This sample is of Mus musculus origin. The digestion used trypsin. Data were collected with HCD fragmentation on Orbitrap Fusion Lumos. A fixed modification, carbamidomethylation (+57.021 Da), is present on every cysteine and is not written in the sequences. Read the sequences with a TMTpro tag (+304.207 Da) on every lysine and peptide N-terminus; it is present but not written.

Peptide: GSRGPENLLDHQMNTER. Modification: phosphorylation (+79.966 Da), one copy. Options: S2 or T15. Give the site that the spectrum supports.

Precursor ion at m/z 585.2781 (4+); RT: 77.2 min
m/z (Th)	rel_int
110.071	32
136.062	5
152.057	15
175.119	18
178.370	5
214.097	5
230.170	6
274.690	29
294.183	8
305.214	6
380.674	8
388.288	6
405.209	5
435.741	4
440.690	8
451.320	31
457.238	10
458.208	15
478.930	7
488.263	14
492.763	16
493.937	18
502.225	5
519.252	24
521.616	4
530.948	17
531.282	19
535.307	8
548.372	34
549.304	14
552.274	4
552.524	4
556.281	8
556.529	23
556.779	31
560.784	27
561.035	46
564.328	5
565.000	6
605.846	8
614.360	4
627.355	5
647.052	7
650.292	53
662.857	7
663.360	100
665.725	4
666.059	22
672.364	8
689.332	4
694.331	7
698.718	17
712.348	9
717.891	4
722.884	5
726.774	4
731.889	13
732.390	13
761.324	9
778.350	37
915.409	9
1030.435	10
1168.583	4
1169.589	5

site: S2 | peptide: GS(ph)RGPENLLDHQMNTER. y4 at 519.252, y5 at 650.292 and y6 at 778.350: consistent with S2, not with T15.

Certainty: 0.99
Marked peaks: 175.119 is y1, 405.209 is y3, 519.252 is y4, 650.292 is y5, 778.350 is y6, 915.409 is y7, 458.208 is y7²⁺, 1030.435 is y8, 712.348 is b10²⁺, 502.225 is y4-NH3, 761.324 is y6-NH3, 380.674 is y6-H2O²⁺, 294.183 is b3-H3PO4²⁺, 435.741 is b6-H3PO4²⁺, 492.763 is b7-H3PO4²⁺, 549.304 is b8-H3PO4²⁺, 605.846 is b9-H3PO4²⁺, 663.360 is b10-H3PO4²⁺, 731.889 is b11-H3PO4²⁺, 560.784 is prec-H3PO4⁴⁺, 110.071 is H immonium, 305.214 is intact tag, 561.035 is prec-H3PO4⁴⁺+i, 732.390 is b11-H3PO4²⁺+i